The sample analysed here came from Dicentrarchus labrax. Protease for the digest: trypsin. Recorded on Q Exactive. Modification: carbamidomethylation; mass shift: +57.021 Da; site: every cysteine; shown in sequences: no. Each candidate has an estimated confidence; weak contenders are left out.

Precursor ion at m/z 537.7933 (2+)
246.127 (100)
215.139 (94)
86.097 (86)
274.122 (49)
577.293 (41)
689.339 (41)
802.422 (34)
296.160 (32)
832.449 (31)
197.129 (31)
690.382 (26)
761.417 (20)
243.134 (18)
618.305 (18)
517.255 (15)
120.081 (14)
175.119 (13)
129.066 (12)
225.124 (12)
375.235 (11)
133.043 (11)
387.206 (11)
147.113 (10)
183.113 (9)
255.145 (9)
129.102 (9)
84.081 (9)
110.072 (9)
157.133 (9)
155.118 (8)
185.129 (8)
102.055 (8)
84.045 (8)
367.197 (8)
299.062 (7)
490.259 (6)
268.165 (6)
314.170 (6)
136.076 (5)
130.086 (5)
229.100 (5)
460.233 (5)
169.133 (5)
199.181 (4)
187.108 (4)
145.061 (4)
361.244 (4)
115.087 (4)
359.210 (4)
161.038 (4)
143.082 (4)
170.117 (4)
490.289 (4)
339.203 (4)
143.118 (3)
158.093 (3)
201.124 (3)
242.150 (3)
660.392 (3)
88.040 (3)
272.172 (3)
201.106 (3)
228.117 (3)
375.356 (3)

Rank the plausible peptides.
EIAALSDTVR
Est. probability: 99%

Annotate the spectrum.
| m/z | ion |
|---|---|
| 84.045 | immonium E-H2O |
| 86.097 | immonium L/I |
| 88.040 | immonium D |
| 102.055 | a(1)+ |
| 115.087 | int. AA-CO |
| 143.082 | int. AA |
| 157.133 | int. IA-CO |
| 158.093 | y(1)-NH3+ |
| 175.119 | y(1)+ |
| 183.113 | int. LS-H2O |
| 185.129 | int. IA |
| 201.124 | int. LS |
| 215.139 | a(2)+ |
| 225.124 | b(2)-H2O+ |
| 243.134 | b(2)+ |
| 296.160 | b(3)-H2O+ |
| 314.170 | b(3)+ |
| 367.197 | b(4)-H2O+ |
| 375.235 | y(3)+ |
| 490.259 | y(4)+ |
| 577.293 | y(5)+ |
| 690.382 | y(6)+ |
| 761.417 | y(7)+ |
| 832.449 | y(8)+ |
Looks chimeric with: CLIATGGMPR, charge 2, m/z 538.28; its peaks: y(2)+ 272.172, b(2)+ 274.122, b(3)+ 387.206, y(4)+ 460.233, y(5)+ 517.255, y(6)+ 618.305, y(7)+ 689.339, y(8)+ 802.422